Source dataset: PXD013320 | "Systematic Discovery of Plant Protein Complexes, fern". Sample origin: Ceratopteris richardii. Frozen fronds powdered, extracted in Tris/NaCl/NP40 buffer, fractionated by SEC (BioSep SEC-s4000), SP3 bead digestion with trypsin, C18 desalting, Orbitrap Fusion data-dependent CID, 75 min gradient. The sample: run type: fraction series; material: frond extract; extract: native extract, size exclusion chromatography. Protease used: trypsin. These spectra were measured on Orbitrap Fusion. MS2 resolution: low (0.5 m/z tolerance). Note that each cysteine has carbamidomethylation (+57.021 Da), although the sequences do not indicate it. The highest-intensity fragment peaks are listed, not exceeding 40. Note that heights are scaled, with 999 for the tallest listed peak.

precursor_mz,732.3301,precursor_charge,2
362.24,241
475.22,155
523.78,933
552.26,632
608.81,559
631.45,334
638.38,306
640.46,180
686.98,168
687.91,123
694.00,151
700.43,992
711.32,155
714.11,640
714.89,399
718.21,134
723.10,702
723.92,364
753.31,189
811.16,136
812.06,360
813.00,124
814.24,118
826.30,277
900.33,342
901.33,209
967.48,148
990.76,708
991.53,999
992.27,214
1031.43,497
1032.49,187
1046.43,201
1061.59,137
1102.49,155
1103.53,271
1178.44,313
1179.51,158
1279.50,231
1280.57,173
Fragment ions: y3 362.24; y4 475.22; y5 638.38; y10 2+ 640.46; b6 711.32; precursor-H2O 2+ 723.10; y6 753.31; b7 826.30; y7 900.33; y7 M+1 901.33; y8 1031.43; y8 M+1 1032.49; b9 1102.49; y9 1178.44; y9 M+1 1179.51; y10 1279.50; y10 M+1 1280.57
Sequence: PSTFMM[Oxidation]DYLSQK 0.90 or PSTFM[Oxidation]MDYLSQK 0.05
PTMs: oxidation on M6
Chemical formula: C64H98N14O21S2
Precursor error: -1.1 ppm
Intensity explained: 34%
Cleavages seen: 8 of 11
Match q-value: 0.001
Protein: phosphoglycolate phosphatase (KP509_22G080300, A0A8T2S6Q7)
Neutral mass: 1462.646 Da
Residues the ladder does not order: P1-S2, S10-K12